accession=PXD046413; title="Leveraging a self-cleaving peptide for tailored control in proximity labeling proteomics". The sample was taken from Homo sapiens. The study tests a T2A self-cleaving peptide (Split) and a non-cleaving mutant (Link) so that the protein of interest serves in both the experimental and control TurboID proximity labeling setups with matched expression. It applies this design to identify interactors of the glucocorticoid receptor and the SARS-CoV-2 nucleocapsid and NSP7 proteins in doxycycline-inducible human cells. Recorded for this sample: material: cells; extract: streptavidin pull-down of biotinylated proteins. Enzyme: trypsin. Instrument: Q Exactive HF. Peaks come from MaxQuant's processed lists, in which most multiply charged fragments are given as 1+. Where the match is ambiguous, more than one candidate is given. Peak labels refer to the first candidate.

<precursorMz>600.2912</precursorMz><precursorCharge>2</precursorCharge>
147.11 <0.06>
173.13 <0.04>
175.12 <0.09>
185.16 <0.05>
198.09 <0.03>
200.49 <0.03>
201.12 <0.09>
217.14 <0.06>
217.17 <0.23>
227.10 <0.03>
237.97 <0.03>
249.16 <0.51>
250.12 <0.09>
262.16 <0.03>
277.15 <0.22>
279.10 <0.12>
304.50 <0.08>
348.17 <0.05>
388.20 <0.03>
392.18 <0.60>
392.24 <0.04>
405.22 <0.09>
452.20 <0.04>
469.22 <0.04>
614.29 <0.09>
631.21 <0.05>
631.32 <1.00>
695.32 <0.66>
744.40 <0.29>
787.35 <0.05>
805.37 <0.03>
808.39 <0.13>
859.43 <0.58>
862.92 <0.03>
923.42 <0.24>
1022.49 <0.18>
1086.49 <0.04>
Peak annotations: {"y_1+": 175.12, "int(PE)": 227.10, "a_2+": 249.16, "b_2+": 277.15, "int(YD)": 279.10, "y_5++": 348.17, "b_3+": 392.18, "y_3-CH4SO+": 405.22, "y_3-NH3+": 452.20, "y_3+": 469.22, "y_5-CH4SO+": 631.32, "y_5+": 695.32, "y_6-CH4SO+": 744.40, "y_6+": 808.39, "y_7-CH4SO+": 859.43, "y_7+": 923.42, "y_8-CH4SO+": 1022.49, "y_8+": 1086.49}
Leading candidate: IYDIPEM(+15.99)FR
Confidence: 99%
Formula: C55H82N12O16S
Calculated monoisotopic mass: 1198.5692 Da
Precursor error: -1.2 ppm
Cleavages seen: 6 of 8
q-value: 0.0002
Measured neutral mass: 1198.568 Da
Order not shown by the fragments: P5-E6, M7-F8